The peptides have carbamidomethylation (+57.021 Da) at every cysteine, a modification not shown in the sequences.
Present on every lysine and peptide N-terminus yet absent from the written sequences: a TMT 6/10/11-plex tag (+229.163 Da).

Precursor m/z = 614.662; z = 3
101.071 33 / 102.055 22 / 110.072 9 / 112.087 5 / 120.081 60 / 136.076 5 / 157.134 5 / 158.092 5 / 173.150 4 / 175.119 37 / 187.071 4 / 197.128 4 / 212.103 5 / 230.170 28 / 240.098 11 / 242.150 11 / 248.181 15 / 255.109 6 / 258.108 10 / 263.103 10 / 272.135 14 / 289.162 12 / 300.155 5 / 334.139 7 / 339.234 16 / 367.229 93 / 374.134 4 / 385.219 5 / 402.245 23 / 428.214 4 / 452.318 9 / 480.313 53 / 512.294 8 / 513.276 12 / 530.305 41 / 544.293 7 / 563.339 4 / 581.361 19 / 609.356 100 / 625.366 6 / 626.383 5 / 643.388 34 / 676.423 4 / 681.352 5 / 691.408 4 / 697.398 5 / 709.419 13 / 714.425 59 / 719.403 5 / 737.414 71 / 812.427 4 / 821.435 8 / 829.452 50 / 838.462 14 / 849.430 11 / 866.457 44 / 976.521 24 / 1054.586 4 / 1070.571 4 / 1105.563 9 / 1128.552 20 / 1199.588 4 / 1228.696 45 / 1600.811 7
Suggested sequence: HLEQEFDALQINR 99%
Mods: only the fixed ones; Elemental formula: C78[13C]4H129N22[15N]O25; Theoretical neutral mass: 1840.9635 Da; Intensity explained: 87%; Bond coverage: 12 of 12; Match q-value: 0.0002; Order taken from the database: none
Ions assigned: 175.12 = y(1), 289.16 = y(2), 402.25 = y(3), 530.31 = y(4), 643.39 = y(5), 714.43 = y(6), 829.45 = y(7), 976.52 = y(8), 1105.56 = y(9), 367.23 = b(1), 480.31 = b(2), 609.36 = b(3), 737.41 = b(4), 866.46 = b(5), 1128.55 = b(7), 1199.59 = b(8), 158.09 = y(1)-NH3, 272.14 = y(2)-NH3, 385.22 = y(3)-NH3, 512.29 = y(4)-H2O, 513.28 = y(4)-NH3, 697.40 = y(6)-NH3, 812.43 = y(7)-NH3, 719.40 = b(4)-H2O, 849.43 = b(5)-NH3, 339.23 = a(1), 452.32 = a(2), 581.36 = a(3), 709.42 = a(4), 838.46 = a(5), 187.07 = int DA, 240.10 = int EQ-H2O, 242.15 = int LQ, 258.11 = int EQ, 263.10 = int FD, 300.16 = int DAL, 334.14 = int FDA, 428.21 = int DALQ, 101.07 = immonium Q, 102.06 = immonium E, 110.07 = immonium H, 112.09 = immonium R-NH3, 120.08 = immonium F, 230.17 = tag ion

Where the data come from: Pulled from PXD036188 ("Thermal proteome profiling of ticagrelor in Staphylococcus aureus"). Species sampled: Staphylococcus aureus. Enzymatic digestion was performed using trypsin. Instrument | Q Exactive.